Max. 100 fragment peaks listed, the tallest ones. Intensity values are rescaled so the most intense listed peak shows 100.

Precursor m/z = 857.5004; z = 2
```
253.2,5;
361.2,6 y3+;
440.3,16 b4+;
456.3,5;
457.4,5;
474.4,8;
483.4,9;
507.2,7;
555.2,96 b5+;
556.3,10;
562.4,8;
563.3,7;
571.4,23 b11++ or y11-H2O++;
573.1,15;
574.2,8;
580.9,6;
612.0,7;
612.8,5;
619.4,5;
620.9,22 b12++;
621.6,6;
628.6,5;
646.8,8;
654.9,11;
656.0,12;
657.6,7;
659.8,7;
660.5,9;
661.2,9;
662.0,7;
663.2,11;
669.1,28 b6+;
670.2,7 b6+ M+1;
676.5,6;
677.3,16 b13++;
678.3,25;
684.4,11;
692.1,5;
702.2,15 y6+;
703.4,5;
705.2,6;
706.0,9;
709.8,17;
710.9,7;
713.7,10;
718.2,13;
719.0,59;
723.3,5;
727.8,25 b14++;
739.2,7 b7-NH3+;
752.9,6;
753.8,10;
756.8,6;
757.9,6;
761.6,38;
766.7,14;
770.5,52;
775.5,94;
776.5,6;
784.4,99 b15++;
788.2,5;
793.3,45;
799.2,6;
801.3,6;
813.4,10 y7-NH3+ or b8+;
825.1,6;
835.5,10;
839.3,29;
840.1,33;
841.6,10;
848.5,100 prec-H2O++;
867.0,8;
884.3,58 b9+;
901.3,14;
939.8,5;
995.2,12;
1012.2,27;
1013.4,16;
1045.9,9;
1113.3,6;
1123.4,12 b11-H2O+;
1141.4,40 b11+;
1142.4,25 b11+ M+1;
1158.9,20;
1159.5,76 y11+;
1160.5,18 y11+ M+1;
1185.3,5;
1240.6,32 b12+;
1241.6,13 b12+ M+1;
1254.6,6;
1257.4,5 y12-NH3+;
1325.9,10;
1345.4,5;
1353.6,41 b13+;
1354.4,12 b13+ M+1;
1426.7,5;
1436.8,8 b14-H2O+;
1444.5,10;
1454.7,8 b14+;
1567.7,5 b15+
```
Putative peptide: LRVADNSGAKEVLTIK
Match confidence: 99%
Alternative assignments: none in contention
Mass error: +4.5 ppm | Matched intensity: 47% | Bonds covered: 10 of 15 | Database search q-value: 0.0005 | Order not shown by the fragments: L1-A4, S7-A9

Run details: The sample is from Trichococcus patagoniensis. The sample: strain: DSM 18806T; material: cells; treatment: growth at 30 °C; extract: French press lysate, in-gel tryptic digest; fraction: gel slice d. Proteins were proteolysed with trypsin. How were the spectra acquired? On LTQ Orbitrap, using CID. Fragment masses are of low resolution, good to about 0.5 m/z.